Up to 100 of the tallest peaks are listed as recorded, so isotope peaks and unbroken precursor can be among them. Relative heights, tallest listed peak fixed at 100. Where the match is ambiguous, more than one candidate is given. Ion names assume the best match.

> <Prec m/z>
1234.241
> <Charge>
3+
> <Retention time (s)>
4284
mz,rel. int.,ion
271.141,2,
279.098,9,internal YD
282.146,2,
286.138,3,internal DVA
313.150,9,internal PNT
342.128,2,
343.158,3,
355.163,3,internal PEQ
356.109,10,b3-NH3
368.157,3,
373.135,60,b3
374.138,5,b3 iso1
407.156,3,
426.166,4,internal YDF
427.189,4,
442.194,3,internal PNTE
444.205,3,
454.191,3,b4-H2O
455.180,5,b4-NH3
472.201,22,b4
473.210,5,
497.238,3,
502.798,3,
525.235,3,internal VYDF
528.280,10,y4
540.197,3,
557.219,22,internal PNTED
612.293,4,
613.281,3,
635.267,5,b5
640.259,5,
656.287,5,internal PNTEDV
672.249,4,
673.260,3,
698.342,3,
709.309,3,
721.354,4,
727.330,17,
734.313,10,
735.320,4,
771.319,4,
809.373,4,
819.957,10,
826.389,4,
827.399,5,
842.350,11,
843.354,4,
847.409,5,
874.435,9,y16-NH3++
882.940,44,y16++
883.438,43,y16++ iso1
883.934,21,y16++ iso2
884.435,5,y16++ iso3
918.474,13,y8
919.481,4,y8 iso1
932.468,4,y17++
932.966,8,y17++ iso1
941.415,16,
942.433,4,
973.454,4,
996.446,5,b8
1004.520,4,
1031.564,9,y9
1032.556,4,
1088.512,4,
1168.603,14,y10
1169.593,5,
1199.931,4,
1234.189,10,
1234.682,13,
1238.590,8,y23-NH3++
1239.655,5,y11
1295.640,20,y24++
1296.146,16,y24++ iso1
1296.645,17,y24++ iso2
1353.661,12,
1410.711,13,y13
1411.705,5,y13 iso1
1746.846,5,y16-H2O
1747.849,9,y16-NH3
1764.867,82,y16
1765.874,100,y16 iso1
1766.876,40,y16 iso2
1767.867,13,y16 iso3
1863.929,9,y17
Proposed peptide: DQEVYDFVDPNTEDVAVPEQGNAHIGSFVSFFK
How sure: 0.90
Monoisotopic mass: 3699.7005 Da
Explained intensity: 76%
Backbone bonds with an ion: 13 of 32
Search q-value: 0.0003
Source protein: Leucine-rich repeat and calponin homology domain-containing protein 2 (LRCH2, Q5VUJ6)
Location: 400-432
Taxon: Homo sapiens
Neutral mass: 3699.701 Da

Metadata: Sample organism: Homo sapiens. Paclitaxel-arrested 293T cells lysed, anti-FLAG immunoprecipitation, SDS-PAGE, in-gel tryptic digestion; nano-LC C18 120 min gradient, Q Exactive HF-X DDA, ion trap CID MS/MS; Sequest HT/Proteome Discoverer and SAINT scoring. Sample conditions: strain: HEK293T; material: cells; treatment: paclitaxel (mitotic arrest); time: mitosis; medium: DMEM with 10% fetal bovine serum; extract: anti-FLAG immunoprecipitation, in-gel digest. The digesting enzyme was trypsin. Ion dissociation was performed by HCD.